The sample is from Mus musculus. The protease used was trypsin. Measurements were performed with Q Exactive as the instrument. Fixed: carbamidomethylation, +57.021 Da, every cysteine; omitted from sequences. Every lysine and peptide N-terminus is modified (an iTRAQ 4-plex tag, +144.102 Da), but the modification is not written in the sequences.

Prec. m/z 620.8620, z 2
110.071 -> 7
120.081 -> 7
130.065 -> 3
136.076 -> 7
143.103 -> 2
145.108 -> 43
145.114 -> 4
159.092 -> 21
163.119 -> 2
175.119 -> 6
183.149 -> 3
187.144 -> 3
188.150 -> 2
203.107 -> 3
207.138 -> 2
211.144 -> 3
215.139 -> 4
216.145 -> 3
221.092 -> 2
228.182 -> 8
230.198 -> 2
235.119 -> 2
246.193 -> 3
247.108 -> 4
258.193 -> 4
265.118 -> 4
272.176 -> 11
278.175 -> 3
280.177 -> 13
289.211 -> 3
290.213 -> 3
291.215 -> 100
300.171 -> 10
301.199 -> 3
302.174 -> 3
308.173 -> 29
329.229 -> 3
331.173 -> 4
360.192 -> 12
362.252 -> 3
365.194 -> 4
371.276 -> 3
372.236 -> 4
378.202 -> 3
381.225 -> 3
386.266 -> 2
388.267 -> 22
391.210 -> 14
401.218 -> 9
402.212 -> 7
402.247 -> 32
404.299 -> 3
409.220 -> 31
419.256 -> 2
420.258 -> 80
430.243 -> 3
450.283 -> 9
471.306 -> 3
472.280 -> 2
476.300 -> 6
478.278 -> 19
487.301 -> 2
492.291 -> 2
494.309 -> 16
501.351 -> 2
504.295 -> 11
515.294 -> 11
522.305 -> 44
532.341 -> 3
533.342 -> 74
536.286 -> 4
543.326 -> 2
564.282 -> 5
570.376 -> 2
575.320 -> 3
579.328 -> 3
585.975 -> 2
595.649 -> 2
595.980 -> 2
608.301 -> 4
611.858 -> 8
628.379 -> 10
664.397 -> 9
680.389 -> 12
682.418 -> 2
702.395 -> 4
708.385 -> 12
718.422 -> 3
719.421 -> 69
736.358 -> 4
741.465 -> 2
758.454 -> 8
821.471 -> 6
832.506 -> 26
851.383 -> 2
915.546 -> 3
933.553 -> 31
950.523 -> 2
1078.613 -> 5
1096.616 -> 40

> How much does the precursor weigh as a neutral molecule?
In daltons, 1239.709, from (m/z − 1.00728) × 2.

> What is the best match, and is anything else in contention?
1) YTLWIEK (99%)

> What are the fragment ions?
Y immonium = 136.076; intact tag = 145.108; W immonium = 159.092; internal-TL-28 = 187.144; internal-TL = 215.139; internal-LW-28 = 272.176; a1 = 280.177; y1 = 291.215; internal-LW = 300.171; b1 = 308.173; a2 = 381.225; b2-18 = 391.210; internal-TLW = 401.218; y2-18 = 402.247; b2 = 409.220; y2 = 420.258; a3 = 494.309; b3-18 = 504.295; b3 = 522.305; y3 = 533.342; prec-18^2 = 611.858; a4 = 680.389; y4-17 = 702.395; b4 = 708.385; y4 = 719.421; b5 = 821.471; y5 = 832.506; y6-18 = 915.546; y6 = 933.553

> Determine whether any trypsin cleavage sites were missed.
No site was missed.

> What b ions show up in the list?
b1, b2, b3, b4 and b5.

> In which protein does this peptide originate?
Serine protease 55 (Prss55, Q14BX2), residues 257 to 263.